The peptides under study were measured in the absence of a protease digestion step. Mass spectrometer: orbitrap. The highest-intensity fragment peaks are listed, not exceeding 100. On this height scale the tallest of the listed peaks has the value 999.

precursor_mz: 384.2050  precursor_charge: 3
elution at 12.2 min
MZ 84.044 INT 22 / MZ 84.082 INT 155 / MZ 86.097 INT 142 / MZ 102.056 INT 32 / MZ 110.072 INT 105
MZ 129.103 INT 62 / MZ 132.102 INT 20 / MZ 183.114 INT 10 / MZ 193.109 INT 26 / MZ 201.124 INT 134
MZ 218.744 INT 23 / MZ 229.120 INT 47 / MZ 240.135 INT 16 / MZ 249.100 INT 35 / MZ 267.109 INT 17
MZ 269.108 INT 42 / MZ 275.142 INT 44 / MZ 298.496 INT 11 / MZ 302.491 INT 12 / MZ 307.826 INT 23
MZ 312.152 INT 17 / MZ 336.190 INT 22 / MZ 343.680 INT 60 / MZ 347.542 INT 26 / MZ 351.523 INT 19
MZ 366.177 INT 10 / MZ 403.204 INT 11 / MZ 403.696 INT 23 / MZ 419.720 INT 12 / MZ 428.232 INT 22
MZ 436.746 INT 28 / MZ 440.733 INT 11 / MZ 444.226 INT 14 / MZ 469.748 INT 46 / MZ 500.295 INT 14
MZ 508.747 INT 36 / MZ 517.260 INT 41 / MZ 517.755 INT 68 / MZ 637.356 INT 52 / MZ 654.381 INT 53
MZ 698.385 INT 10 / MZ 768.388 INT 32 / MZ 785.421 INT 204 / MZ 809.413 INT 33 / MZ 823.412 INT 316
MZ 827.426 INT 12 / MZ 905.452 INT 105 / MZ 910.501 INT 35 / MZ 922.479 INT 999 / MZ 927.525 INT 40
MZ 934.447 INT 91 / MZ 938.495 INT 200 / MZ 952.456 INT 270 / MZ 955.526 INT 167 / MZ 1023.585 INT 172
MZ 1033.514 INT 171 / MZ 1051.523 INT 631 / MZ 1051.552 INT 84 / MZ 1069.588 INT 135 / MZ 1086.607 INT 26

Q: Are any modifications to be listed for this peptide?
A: No modification to report.

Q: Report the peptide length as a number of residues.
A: Length: 9 residues.

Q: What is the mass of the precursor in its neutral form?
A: 1149.593 Da, where the mass equals 3 times (m/z − 1.00728).

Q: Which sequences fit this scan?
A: VEHMHSRRV
How sure: 0.90

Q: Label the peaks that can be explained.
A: y7 = 922.479, y8 = 1051.523, y6 = 785.421, b8 = 1033.514, a2 = 201.124, H immonium = 110.072, y7-NH3 = 905.452, y8-NH3++ = 517.755, y5 = 654.381, y5-NH3 = 637.356, b2 = 229.120, HM internal = 269.108, b8++ = 517.260, b8-NH3++ = 508.747, EH-H2O internal = 249.100, y6-NH3 = 768.388, E immonium = 102.056, E-H2O immonium = 84.044, EH internal = 267.109, y4-NH3 = 500.295, b3 = 366.177

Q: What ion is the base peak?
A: That peak, m/z 922.479, is y7: the last 7 residues (HMHSRRV), charge 1+.

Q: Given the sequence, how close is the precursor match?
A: A theoretical m/z of 384.2015 puts the error at +9.2 ppm.

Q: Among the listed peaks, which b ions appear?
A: b2, b3 and b8.

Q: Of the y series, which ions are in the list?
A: y5, y6, y7 and y8.